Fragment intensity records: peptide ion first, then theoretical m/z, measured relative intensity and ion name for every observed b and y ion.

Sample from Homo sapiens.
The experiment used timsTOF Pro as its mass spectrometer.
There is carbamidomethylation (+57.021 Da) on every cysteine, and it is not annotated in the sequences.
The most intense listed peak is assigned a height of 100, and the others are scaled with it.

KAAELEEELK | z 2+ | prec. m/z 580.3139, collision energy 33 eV
m_z 260.197; abundance 100; id y2+,
m_z 389.239; abundance 60; id y3+,
m_z 513.303; abundance 93; id b5+,
m_z 518.282; abundance 76; id y4+,
m_z 642.346; abundance 25; id b6+,
m_z 647.325; abundance 74; id y5+,
m_z 760.409; abundance 43; id y6+,
m_z 771.388; abundance 35; id b7+,
m_z 889.451; abundance 73; id y7+,
m_z 960.488; abundance 7; id y8+,
m_z 1013.515; abundance 64; id b9+,
m_z 1031.526; abundance 38; id y9+

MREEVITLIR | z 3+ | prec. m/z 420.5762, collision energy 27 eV
m_z 288.203; abundance 46; id y2+,
m_z 401.287; abundance 96; id y3+,
m_z 417.191; abundance 52; id b3+,
m_z 502.335; abundance 100; id y4+,
m_z 543.305; abundance 22; id b9++,
m_z 546.234; abundance 85; id b4+,
m_z 564.840; abundance 35; id y9++,
m_z 615.419; abundance 63; id y5+,
m_z 645.302; abundance 71; id b5+,
m_z 714.487; abundance 34; id y6+,
m_z 758.387; abundance 32; id b6+

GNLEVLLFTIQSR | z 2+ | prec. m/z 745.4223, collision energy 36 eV
m_z 285.156; abundance 100; id b3+,
m_z 390.210; abundance 39; id y3+,
m_z 503.294; abundance 88; id y4+,
m_z 604.341; abundance 47; id y5+,
m_z 626.351; abundance 64; id b6+,
m_z 739.435; abundance 91; id b7+,
m_z 751.410; abundance 67; id y6+,
m_z 864.494; abundance 20; id y7+,
m_z 886.503; abundance 31; id b8+,
m_z 977.578; abundance 53; id y8+,
m_z 1076.646; abundance 34; id y9+,
m_z 1205.689; abundance 24; id y10+

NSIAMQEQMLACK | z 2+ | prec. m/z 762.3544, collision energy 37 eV
m_z 307.143; abundance 76; id y2+,
m_z 315.166; abundance 100; id b3+,
m_z 386.203; abundance 59; id b4+,
m_z 750.364; abundance 77; id y6+,
m_z 879.406; abundance 84; id y7+,
m_z 1007.465; abundance 42; id y8+,
m_z 1138.505; abundance 69; id y9+,
m_z 1209.542; abundance 25; id y10+

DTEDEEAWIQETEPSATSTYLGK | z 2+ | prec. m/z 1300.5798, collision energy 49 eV
m_z 719.237; abundance 40; id b6+,
m_z 769.409; abundance 13; id y7+,
m_z 790.274; abundance 54; id b7+,
m_z 976.353; abundance 63; id b8+,
m_z 1024.531; abundance 38; id y10+,
m_z 1089.437; abundance 100; id b9+,
m_z 1217.496; abundance 22; id b10+,
m_z 1346.538; abundance 28; id b11+,
m_z 1511.722; abundance 32; id y14+,
m_z 1576.629; abundance 32; id b13+

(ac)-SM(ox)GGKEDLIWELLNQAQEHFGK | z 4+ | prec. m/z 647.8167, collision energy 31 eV
m_z 351.203; abundance 49; id y3+,
m_z 373.185; abundance 49; id y6++,
m_z 472.733; abundance 70; id y8++,
m_z 488.262; abundance 81; id y4+,
m_z 529.754; abundance 58; id y9++,
m_z 588.274; abundance 19; id b10++,
m_z 617.304; abundance 100; id y5+,
m_z 642.838; abundance 71; id y11++,
m_z 707.360; abundance 82; id y12++,
m_z 745.363; abundance 89; id y6+,
m_z 800.399; abundance 86; id y13++,
m_z 816.400; abundance 53; id y7+,
m_z 944.458; abundance 33; id y8+,
m_z 1058.501; abundance 55; id y9+,
m_z 1171.585; abundance 10; id y10+,
m_z 1284.670; abundance 40; id y11+

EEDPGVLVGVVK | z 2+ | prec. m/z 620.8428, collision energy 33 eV
m_z 246.181; abundance 94; id y2+,
m_z 374.119; abundance 100; id b3+,
m_z 402.271; abundance 59; id y4+,
m_z 501.340; abundance 69; id y5+,
m_z 614.424; abundance 90; id y6+,
m_z 713.492; abundance 67; id y7+,
m_z 740.346; abundance 58; id b7+,
m_z 770.513; abundance 25; id y8+,
m_z 867.566; abundance 79; id y9+,
m_z 896.436; abundance 43; id b9+,
m_z 982.593; abundance 85; id y10+

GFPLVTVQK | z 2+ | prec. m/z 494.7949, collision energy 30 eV
m_z 275.171; abundance 50; id y2+,
m_z 374.240; abundance 76; id y3+,
m_z 475.287; abundance 99; id y4+,
m_z 574.356; abundance 100; id y5+,
m_z 687.440; abundance 52; id y6+,
m_z 784.493; abundance 50; id y7+

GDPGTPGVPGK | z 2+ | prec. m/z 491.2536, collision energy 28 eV
m_z 301.187; abundance 100; id y3+,
m_z 428.178; abundance 49; id b5+,
m_z 554.330; abundance 91; id y6+,
m_z 655.377; abundance 7; id y7+,
m_z 712.399; abundance 76; id y8+,
m_z 809.452; abundance 35; id y9+

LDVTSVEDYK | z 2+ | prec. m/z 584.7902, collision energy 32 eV
m_z 229.118; abundance 28; id b2+,
m_z 310.176; abundance 28; id y2+,
m_z 328.187; abundance 21; id b3+,
m_z 425.203; abundance 12; id y3+,
m_z 429.234; abundance 15; id b4+,
m_z 516.266; abundance 24; id b5+,
m_z 554.246; abundance 44; id y4+,
m_z 615.335; abundance 11; id b6+,
m_z 653.314; abundance 36; id y5+,
m_z 740.346; abundance 68; id y6+,
m_z 744.377; abundance 9; id b7+,
m_z 841.394; abundance 100; id y7+,
m_z 940.462; abundance 40; id y8+,
m_z 1055.489; abundance 19; id y9+